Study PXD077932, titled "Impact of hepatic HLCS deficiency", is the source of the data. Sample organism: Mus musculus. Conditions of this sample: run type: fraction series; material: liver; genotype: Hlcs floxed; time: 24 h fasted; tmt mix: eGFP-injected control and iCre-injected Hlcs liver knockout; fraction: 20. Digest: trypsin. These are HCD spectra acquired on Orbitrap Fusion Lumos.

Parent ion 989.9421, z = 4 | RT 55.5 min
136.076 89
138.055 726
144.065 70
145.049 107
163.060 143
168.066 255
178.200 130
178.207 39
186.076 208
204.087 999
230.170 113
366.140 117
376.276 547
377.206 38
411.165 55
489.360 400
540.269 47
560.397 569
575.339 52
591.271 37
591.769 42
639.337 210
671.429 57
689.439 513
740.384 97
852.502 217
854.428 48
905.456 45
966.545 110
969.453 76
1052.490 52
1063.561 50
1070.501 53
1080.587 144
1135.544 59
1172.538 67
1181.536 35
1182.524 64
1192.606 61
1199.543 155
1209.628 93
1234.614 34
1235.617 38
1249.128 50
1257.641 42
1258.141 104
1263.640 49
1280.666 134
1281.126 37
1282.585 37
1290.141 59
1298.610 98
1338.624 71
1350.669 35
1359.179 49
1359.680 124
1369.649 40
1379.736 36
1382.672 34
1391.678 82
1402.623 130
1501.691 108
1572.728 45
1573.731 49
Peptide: unidentified